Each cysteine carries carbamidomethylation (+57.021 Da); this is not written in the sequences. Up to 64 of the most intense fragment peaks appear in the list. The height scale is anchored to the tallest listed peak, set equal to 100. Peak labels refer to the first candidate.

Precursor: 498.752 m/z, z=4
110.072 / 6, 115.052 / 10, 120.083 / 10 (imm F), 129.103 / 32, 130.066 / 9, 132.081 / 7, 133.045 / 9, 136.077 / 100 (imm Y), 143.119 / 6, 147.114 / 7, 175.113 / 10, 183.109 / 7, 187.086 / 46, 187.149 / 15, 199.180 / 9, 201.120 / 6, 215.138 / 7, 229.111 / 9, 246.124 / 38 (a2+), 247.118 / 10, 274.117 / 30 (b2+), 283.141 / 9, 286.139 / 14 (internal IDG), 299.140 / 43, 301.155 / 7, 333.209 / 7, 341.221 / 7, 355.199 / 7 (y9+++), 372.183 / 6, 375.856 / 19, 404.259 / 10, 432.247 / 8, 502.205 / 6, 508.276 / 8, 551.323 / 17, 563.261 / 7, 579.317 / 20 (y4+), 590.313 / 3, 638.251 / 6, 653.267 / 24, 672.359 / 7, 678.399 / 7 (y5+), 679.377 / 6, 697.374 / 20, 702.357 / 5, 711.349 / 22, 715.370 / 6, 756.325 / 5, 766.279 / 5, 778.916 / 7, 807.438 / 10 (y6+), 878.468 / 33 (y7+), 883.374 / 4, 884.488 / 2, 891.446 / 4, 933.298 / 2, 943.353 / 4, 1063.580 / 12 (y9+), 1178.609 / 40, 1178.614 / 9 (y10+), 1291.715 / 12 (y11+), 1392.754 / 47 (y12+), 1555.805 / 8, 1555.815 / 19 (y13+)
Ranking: {"SWYYTIDGKAEVFKER": 0.99}
Share of listed intensity explained: 41% | Bond coverage: 10 of 15 | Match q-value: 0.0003 | From protein: MLP-like protein 28 (E5676_scaffold118G00260, A0A5D3CBV6) | Protein's organism: Cucumis melo | Neutral mass: 1990.979 Da | Order not fixed by the main ion series: S1-W2, G8-K9, F13-R16

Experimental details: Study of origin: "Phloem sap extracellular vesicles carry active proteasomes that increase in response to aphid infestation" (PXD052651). This one is from Cucumis melo var. momordica. Experimental condition: material: phloem sap extracellular vesicles. The protease here was trypsin. Acquired on TripleTOF 5600.